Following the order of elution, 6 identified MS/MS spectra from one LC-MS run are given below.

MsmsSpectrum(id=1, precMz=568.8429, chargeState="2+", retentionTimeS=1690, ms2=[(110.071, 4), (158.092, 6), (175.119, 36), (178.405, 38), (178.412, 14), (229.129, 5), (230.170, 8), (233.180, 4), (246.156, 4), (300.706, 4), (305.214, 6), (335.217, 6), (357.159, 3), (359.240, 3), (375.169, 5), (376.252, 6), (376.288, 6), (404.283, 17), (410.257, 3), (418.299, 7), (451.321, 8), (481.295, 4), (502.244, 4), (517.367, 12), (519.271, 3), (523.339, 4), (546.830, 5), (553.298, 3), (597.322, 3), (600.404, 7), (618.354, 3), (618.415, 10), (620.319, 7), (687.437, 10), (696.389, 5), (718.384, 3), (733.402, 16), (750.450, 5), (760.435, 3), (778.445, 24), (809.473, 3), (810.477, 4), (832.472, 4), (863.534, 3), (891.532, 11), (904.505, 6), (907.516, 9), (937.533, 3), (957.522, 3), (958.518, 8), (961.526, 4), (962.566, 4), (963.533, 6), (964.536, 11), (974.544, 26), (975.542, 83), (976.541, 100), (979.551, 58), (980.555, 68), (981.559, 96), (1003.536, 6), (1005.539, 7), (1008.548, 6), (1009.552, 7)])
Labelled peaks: {"y1 +R": 175.119, "y2 +A": 246.156, "y3 +L": 359.240, "y4 +C(+57.02)": 519.271, "y5 +T": 620.319, "y6 +L": 733.402, "b1 +(+304.21)-V": 404.283, "b2 +L": 517.367, "b3 +T": 618.415, "b4 +C(+57.02)": 778.445, "b5 +L": 891.532, "b6 +A": 962.566, "y1-NH3": 158.092, "y2-NH3": 229.129, "y4-NH3": 502.244, "b3-H2O": 600.404, "b4-H2O": 760.435, "a1": 376.288, "a4": 750.450, "a5": 863.534, "internal LTC(+57.02)-H2O": 357.159, "internal LTC(+57.02)": 375.169, "cleaved tag": 305.214}
Interpretation: (+304.21)-VLTC(+57.02)LAR
Certainty: near certain
Mods: a TMTpro tag on the N-terminus and carbamidomethylation on C4; Protein match: DNA-directed RNA polymerase I subunit RPA1 (POLR1A, O95602)

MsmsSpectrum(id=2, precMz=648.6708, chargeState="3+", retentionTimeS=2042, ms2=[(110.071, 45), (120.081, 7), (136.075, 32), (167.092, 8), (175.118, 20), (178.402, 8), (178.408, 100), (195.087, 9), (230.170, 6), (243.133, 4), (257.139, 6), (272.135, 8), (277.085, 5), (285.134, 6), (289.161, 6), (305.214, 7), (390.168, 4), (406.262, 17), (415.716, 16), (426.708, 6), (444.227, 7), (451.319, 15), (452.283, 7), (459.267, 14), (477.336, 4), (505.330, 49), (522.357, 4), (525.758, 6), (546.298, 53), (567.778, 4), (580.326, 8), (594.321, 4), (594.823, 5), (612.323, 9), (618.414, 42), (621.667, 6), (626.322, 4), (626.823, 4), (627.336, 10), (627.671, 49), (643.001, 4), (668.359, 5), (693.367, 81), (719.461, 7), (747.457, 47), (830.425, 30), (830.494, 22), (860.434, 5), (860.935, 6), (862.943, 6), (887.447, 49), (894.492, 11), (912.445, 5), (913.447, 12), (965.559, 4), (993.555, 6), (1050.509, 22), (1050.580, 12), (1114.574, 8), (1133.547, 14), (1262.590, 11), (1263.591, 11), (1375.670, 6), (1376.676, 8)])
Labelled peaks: {"y1 +R": 175.118, "y2 +N": 289.161, "y4 +GI": 459.267, "y5 +S": 546.298, "y6 +F": 693.367, "y7 +H": 830.425, "y7(2+)": 415.716, "y8 +G": 887.447, "y8(2+)": 444.227, "y9 +Y": 1050.509, "y9(2+)": 525.758, "b1 +(+304.21)-T": 406.262, "b2 +V": 505.330, "b3 +L": 618.414, "b4 +E": 747.457, "b5 +M(+15.99)": 894.492, "b7 +YG": 1114.574, "b8(2+) +H": 626.322, "y2-NH3": 272.135, "y10-CH4SO": 1133.547, "y11-CH4SO": 1262.590, "y12-CH4SO": 1375.670, "b5-CH4SO": 830.494, "b6-CH4SO": 993.555, "b7-CH4SO": 1050.580, "a2": 477.336, "a4": 719.461, "precursor-CH4SO(3+)": 627.336, "internal GH-CO": 167.092, "internal GH": 195.087, "internal LE": 243.133, "internal HF-CO": 257.139, "internal EM(+15.99)": 277.085, "internal HF": 285.134, "internal LEM(+15.99)": 390.168, "imm(H)": 110.071, "imm(F)": 120.081, "imm(Y)": 136.075, "cleaved tag": 305.214, "b8(2+) M+1": 626.823, "y11-CH4SO M+1": 1263.591, "y12-CH4SO M+1": 1376.676}
Interpretation: (+304.21)-TVLEM(+15.99)YGHFSGINR
Certainty: near certain
Mods: a TMTpro tag on the N-terminus and oxidation on M5; Protein match: Inositol hexakisphosphate and diphosphoinositol-pentakisphosphate kinase 2 (PPIP5K2, O43314)

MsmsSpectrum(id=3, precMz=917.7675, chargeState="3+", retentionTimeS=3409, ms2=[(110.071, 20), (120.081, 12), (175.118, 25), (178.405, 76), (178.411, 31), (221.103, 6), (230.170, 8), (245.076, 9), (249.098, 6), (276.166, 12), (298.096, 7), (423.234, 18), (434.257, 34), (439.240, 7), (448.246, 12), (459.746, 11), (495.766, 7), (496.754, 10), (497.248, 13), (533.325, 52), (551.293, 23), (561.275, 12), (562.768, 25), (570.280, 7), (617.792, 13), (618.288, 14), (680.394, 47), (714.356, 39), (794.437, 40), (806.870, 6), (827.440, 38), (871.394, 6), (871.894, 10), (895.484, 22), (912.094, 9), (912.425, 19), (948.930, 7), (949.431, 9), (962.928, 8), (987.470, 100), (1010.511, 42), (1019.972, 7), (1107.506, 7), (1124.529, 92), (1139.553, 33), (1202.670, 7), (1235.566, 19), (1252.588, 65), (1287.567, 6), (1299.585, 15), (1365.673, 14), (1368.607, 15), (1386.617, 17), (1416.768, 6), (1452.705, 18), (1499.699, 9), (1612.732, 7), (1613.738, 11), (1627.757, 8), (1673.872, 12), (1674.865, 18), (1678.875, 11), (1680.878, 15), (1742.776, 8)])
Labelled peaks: {"y1 +R": 175.118, "y2 +T": 276.166, "y3 +F": 423.234, "y4 +Q": 551.293, "y5 +Y": 714.356, "y6 +L": 827.440, "y7 +C(+57.02)": 987.470, "y8 +H": 1124.529, "y8(2+)": 562.768, "y9 +Q": 1252.588, "y10 +I": 1365.673, "y11 +S": 1452.705, "y12 +C(+57.02)": 1612.732, "y12(2+)": 806.870, "y13(2+) +E": 871.394, "b1 +(+304.21)-E": 434.257, "b2 +V": 533.325, "b3 +F": 680.394, "b4 +N": 794.437, "b5 +T": 895.484, "b6 +D": 1010.511, "b7 +E": 1139.553, "b8 +C(+57.02)": 1299.585, "b9 +S": 1386.617, "b10 +I": 1499.699, "b11 +Q": 1627.757, "b13(2+) +HC(+57.02)": 962.928, "y8-NH3": 1107.506, "y9-NH3": 1235.566, "y9-H2O(2+)": 617.792, "y9-NH3(2+)": 618.288, "b9-H2O": 1368.607, "precursor-NH3(3+)": 912.094, "internal DE": 245.076, "internal HC(+57.02)": 298.096, "imm(H)": 110.071, "imm(F)": 120.081, "y13(2+) M+1": 871.894, "precursor-NH3(3+) M+1": 912.425, "y12 M+1": 1613.738}
Interpretation: (+304.21)-EVFNTDEC(+57.02)SIQHC(+57.02)LYQFTR
Certainty: near certain
Mods: a TMTpro tag on the N-terminus, carbamidomethylation on C8 and carbamidomethylation on C13; Protein match: Ubiquitin carboxyl-terminal hydrolase 16 (USP16, Q9Y5T5)

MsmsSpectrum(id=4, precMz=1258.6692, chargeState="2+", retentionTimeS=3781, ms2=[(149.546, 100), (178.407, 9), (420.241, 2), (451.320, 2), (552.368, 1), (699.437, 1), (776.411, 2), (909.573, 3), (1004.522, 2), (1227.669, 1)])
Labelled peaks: {"y1 +K(+304.21)": 451.320, "y2 +T": 552.368, "y3 +F": 699.437, "y5 +PL": 909.573, "b1 +(+304.21)-D": 420.241, "b4 +INE": 776.411, "b6 +ID": 1004.522}
Interpretation: (+304.21)-DINEIDINM(+15.99)NDPLFTK(+304.21)
Certainty: very likely
Mods: a TMTpro tag on the N-terminus, oxidation on M9 and a TMTpro tag on K16; Protein match: Neuroendocrine convertase 2 (PCSK2, P16519)

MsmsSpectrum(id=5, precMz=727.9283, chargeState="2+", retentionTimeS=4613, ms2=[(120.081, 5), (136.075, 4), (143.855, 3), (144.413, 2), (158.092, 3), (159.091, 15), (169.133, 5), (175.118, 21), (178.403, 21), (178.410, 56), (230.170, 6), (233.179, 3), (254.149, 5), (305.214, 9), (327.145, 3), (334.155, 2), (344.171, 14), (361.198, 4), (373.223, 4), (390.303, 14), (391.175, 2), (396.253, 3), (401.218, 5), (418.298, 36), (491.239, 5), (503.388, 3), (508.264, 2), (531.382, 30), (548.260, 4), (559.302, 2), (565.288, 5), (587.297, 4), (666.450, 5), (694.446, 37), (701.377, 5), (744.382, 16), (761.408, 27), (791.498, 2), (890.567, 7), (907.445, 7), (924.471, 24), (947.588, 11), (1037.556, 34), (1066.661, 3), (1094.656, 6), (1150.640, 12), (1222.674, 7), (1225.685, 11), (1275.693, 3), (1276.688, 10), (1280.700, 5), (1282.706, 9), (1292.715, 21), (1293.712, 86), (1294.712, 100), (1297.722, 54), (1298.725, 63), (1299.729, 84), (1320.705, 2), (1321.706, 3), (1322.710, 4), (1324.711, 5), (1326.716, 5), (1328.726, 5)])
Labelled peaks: {"y1 +R": 175.118, "y2 +W": 361.198, "y3 +F": 508.264, "y4 +G": 565.288, "y6 +PV": 761.408, "y7 +Y": 924.471, "y8 +I": 1037.556, "b1 +(+304.21)-L": 418.298, "b2 +I": 531.382, "b3 +Y": 694.446, "b4 +P": 791.498, "b5 +V": 890.567, "b6 +G": 947.588, "b7 +F": 1094.656, "y1-NH3": 158.092, "y2-NH3": 344.171, "y3-NH3": 491.239, "y4-NH3": 548.260, "y6-NH3": 744.382, "y7-NH3": 907.445, "a1": 390.303, "a2": 503.388, "a3": 666.450, "a7": 1066.661, "internal PVG": 254.149, "internal GFW": 391.175, "internal PVGF": 401.218, "internal PVGFW": 587.297, "imm(F)": 120.081, "imm(Y)": 136.075, "imm(W)": 159.091, "cleaved tag": 305.214}
Interpretation: (+304.21)-LIYPVGFWR
Certainty: near certain
Mods: a TMTpro tag on the N-terminus; Protein match: Endonuclease III-like protein 1 (NTHL1, P78549)

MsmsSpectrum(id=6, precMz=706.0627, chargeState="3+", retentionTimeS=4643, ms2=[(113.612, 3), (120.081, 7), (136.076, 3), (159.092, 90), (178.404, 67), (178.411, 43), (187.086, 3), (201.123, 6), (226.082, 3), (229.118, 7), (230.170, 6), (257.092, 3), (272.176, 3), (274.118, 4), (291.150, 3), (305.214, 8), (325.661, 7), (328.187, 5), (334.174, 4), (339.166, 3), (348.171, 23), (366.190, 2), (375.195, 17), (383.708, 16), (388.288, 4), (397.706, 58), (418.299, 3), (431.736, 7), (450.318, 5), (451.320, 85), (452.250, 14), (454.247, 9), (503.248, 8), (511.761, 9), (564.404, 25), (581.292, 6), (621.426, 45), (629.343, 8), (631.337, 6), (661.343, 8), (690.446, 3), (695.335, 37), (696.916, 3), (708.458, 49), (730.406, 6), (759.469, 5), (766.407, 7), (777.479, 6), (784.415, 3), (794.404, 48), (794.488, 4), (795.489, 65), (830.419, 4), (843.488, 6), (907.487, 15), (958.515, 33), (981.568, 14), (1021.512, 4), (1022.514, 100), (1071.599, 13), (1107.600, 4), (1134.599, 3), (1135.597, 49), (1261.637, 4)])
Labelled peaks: {"y1 +K(+304.21)": 451.320, "y2 +L": 564.404, "y3 +G": 621.426, "y4 +S": 708.458, "y5 +S": 795.489, "y6 +W": 981.568, "b1 +(+304.21)-M(+15.99)": 452.250, "b2 +E": 581.292, "b3 +N": 695.335, "b4 +V": 794.404, "b5 +L": 907.487, "b6 +D": 1022.514, "b7 +L": 1135.597, "y4-H2O": 690.446, "y5-H2O": 777.479, "b3-CH4SO": 631.337, "b4-CH4SO": 730.406, "b5-CH4SO": 843.488, "b6-CH4SO": 958.515, "b7-CH4SO": 1071.599, "a4": 766.407, "a7": 1107.600, "internal LD-CO": 201.123, "internal LD": 229.118, "internal WS": 274.118, "internal VLD": 328.187, "imm(W)": 159.092, "cleaved tag": 305.214}
Interpretation: (+304.21)-M(+15.99)ENVLDLWSSGLK(+304.21)
Certainty: very likely
Mods: a TMTpro tag on the N-terminus, oxidation on M1 and a TMTpro tag on K13; Protein match: Centrosomal protein POC5 (POC5, Q8NA72)

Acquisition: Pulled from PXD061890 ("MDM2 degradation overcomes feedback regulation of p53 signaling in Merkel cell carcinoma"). Sampled organism(s): Homo sapiens. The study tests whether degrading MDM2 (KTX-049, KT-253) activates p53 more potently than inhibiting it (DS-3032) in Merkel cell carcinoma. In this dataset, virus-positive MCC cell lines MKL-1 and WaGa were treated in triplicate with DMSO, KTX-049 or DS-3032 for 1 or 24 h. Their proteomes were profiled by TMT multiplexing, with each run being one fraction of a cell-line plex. Digestion enzyme: trypsin. How were the spectra acquired? On Orbitrap Fusion Lumos, using HCD.